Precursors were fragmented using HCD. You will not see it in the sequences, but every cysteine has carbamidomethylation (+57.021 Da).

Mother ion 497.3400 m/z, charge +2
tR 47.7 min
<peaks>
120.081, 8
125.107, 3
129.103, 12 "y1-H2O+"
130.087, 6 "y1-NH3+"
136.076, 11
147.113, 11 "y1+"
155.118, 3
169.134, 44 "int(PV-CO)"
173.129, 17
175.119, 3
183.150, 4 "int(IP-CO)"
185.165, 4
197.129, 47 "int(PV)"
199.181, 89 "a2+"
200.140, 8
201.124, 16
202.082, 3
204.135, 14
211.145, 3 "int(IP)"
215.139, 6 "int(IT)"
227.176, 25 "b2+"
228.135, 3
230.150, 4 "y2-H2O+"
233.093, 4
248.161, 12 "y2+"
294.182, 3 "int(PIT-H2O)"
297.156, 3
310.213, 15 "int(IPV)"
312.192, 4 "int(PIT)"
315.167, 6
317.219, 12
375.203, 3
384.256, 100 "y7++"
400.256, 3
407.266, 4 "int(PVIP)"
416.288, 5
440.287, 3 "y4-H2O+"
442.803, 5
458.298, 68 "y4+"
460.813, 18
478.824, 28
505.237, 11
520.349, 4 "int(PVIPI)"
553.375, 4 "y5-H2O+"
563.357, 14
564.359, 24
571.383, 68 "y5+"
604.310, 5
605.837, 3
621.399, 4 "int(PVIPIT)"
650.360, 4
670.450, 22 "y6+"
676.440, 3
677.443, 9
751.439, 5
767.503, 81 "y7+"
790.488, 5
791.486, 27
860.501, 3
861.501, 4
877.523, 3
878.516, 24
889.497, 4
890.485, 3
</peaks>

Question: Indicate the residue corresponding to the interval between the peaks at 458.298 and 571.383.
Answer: They sit 113.085 apart, and that matches leucine or isoleucine (L/I) (residue mass 113.084).

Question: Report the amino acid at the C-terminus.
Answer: K, that is, lysine.

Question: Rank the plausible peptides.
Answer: LIPVIPITK (very high, 99%)